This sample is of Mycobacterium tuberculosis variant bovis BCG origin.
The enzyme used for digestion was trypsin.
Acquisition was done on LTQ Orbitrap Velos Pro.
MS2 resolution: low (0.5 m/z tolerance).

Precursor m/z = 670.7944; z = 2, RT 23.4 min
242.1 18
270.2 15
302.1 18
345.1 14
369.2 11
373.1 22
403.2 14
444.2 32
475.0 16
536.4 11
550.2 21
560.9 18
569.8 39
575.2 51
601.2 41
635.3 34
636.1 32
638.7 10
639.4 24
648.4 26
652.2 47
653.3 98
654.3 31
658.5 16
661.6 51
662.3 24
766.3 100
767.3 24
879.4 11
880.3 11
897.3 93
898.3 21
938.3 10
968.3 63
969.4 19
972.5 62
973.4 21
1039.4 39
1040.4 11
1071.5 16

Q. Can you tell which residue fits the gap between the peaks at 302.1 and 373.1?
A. The interval measures 71.0 and matches alanine (A), residue mass 71.0.

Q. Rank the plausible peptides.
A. AMVAAMTDM(+15.99)NNR
Certainty: very high, 99%

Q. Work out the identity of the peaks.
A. 766.3 = y6+ | 897.3 = y7+ | 968.3 = y8+ | 661.6 = prec-H2O++ | 575.2 = b6+ | 569.8 = y10++ | 1039.4 = y9+ | 635.3 = y11++ | 444.2 = b5+ | 767.3 = y6+ isotope | 373.1 = b4+ | 550.2 = y4+ | 898.3 = y7+ isotope | 969.4 = y8+ isotope | 302.1 = b3+ | 403.2 = y3+ | 345.1 = a4+ | 1040.4 = y9+ isotope | 880.3 = y7-NH3+ | 879.4 = y7-H2O+ | 938.3 = b9+

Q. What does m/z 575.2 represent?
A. You are looking at b6+ at m/z 575.2, which corresponds to the first 6 residues (AMVAAM), charge 1+.

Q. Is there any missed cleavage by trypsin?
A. No missed sites.

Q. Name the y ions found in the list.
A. y3, y4, y6, y7, y8, y9, y10 and y11.